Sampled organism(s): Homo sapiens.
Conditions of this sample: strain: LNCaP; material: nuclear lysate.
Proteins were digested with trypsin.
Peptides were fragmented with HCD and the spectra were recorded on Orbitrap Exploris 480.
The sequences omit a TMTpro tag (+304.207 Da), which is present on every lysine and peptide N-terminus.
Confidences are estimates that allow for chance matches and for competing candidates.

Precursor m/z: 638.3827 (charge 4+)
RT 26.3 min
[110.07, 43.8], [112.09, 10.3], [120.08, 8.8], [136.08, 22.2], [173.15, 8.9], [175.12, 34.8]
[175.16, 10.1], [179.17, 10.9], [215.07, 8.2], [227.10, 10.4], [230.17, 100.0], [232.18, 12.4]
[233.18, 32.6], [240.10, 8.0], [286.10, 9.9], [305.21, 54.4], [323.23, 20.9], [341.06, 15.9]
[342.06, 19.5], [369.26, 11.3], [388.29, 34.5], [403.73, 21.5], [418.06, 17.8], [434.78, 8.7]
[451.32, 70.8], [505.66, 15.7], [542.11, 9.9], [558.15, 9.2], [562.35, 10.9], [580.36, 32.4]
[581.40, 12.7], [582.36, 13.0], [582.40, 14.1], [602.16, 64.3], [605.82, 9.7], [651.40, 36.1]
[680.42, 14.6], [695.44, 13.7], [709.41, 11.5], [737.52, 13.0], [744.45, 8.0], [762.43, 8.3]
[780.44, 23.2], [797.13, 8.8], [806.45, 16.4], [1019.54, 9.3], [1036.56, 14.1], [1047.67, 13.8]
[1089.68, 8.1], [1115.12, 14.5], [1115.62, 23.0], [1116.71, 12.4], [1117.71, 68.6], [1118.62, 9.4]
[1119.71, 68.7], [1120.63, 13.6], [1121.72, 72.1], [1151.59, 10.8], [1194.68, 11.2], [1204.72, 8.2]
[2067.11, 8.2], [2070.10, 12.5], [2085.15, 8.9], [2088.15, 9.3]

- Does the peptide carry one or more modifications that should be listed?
  Negative.

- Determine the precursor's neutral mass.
  2549.502 Da, calculated as (m/z − 1.00728) × 4.

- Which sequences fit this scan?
  KMVKDQQEAEK
Confidence: high
Alternative assignments: none close

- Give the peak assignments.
  451.32 → y1
305.21 → whole tag
651.40 → y3
580.36 → y2
780.44 → y4
505.66 → b5+++
1036.56 → y6
737.52 → b1
369.26 → b1++
562.35 → y2-H2O
1151.59 → y7
1019.54 → y6-NH3
434.78 → b2++
762.43 → y4-H2O

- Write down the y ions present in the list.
  y1, y2, y3, y4, y6 and y7.